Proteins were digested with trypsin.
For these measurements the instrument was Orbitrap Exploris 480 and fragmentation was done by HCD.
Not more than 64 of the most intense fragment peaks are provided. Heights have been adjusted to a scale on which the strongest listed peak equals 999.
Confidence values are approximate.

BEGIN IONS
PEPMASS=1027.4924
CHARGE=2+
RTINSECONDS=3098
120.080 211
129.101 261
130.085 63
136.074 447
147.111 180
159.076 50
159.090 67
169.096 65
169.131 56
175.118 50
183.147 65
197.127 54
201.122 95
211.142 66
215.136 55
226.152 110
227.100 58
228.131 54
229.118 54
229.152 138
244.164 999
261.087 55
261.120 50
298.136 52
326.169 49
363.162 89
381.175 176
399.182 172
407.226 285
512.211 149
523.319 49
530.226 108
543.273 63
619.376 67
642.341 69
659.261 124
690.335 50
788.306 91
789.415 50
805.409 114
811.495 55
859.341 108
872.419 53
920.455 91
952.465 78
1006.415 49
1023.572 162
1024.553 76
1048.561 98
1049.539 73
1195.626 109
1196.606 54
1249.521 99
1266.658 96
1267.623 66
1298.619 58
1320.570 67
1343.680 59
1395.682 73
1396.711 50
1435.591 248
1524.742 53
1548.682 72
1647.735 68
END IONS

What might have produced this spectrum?
[Gln->pyro-Glu]-QVTSMEEAFKDADIVYPK (99%)

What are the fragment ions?
imm F: 120.080
y1-H2O: 129.101
y1-NH3: 130.085
imm Y: 136.074
y1: 147.111
internal VT: 201.122
y2-H2O: 226.152
internal DI: 229.118
y2: 244.164
internal ME: 261.087
internal YP: 261.120
b4-H2O: 381.175
b4: 399.182
y3: 407.226
b5-H2O: 512.211
b5: 530.226
y5: 619.376
b6: 659.261
b7: 788.306
b8: 859.341
y8: 920.455
b9: 1006.415
y9: 1048.561
y10: 1195.626
b11: 1249.521
y11: 1266.658
b12: 1320.570
y12: 1395.682
b13: 1435.591
y13: 1524.742
b14: 1548.682
b15: 1647.735

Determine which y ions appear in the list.
y1, y2, y3, y5, y8, y9, y10, y11, y12 and y13.

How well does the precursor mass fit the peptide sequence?
Taking 1027.4930 as the calculated m/z, the error equals -0.6 ppm.

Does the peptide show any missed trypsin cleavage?
Missed sites: 1, after K10.